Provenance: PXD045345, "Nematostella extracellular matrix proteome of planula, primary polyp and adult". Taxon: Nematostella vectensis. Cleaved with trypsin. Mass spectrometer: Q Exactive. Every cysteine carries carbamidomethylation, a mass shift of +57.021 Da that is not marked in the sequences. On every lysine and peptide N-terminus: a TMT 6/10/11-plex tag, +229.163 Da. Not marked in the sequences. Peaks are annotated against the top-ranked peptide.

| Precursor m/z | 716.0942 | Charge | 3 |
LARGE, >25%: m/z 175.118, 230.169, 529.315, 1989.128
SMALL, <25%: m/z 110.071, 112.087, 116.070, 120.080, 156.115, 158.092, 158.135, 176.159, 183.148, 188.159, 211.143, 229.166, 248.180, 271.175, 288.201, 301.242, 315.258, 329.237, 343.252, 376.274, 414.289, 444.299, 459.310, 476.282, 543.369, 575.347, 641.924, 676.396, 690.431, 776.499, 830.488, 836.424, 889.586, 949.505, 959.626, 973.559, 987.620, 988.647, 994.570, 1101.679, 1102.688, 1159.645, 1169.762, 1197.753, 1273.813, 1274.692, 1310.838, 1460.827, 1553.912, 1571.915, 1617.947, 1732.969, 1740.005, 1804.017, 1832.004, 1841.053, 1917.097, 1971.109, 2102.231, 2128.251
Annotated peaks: [(175.12, "y(1)"), (288.20, "y(2)"), (476.28, "y(4)"), (575.35, "y(5)"), (676.40, "y(6)"), (836.42, "y(7)"), (949.51, "y(8)"), (1159.65, "y(10)"), (1617.95, "y(12)"), (1732.97, "y(13)"), (1804.02, "y(14)"), (343.25, "b(1)"), (414.29, "b(2)"), (529.32, "b(3)"), (987.62, "b(5)"), (1197.75, "b(7)"), (1310.84, "b(8)"), (1571.92, "b(10)"), (158.09, "y(1)-NH3"), (271.18, "y(2)-NH3"), (1553.91, "b(10)-H2O"), (1740.01, "b(12)-H2O"), (1841.05, "b(13)-H2O"), (315.26, "a(1)"), (959.63, "a(5)"), (1169.76, "a(7)"), (183.15, "int PL-CO"), (211.14, "int PL"), (459.31, "int TK"), (112.09, "Imm-R-NH3"), (230.17, "whole tag")]
Candidates: {"IADTKPLLCTVSTLR": "secure"}
Modifications: only the fixed ones; Calculated monoisotopic mass: 2145.2597 Da; Bonds covered: 11 of 14; Source protein: IKK (E5G603); Position in protein: 563-577; Precursor neutral mass: 2145.261 Da; Residues the ladder does not order: T4-K5, P6-L7, S12-T13